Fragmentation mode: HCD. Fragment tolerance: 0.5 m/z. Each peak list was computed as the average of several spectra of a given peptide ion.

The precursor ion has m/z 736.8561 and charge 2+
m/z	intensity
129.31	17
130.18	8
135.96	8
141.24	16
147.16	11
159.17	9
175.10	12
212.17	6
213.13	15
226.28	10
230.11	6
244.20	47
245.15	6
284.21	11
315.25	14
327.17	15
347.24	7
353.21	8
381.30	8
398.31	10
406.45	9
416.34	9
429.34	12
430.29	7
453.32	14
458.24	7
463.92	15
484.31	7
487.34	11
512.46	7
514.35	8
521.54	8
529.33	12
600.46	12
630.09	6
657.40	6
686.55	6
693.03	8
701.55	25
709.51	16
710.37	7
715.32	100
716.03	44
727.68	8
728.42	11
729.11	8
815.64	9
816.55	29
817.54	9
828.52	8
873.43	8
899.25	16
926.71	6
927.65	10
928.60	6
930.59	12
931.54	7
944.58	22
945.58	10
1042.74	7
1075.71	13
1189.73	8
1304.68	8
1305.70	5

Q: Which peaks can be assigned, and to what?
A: 147.16 (y(1)); 244.20 (y(2)); 315.25 (y(3)); 416.34 (y(4)); 487.34 (y(5)); 600.46 (y(6)); 715.32 (y(7)); 816.55 (y(8)); 944.58 (y(9)); 1075.71 (y(10)); 1189.73 (y(11)); 1304.68 (y(12)); 701.55 (y(13)^2); 284.21 (b(3)); 529.33 (b(5)); 657.40 (b(6)); 873.43 (b(8)); 226.28 (y(2)-H2O); 926.71 (y(9)-H2O); 463.92 (y(9)-H2O^2); 381.30 (b(4)-NH3); 141.24 (a(2)); 398.31 (b(4) or y(4)-H2O); 817.54 (y(8) M+1); 945.58 (y(9) M+1); 1305.70 (y(12) M+1)

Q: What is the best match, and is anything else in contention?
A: APDNMQTDIATAPK [confident]

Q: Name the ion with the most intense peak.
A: Ion: y(7). m/z: 715.32. Corresponds to the last 7 residues (DIATAPK), charge 1+.

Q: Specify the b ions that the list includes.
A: b3, b5, b6 and b8.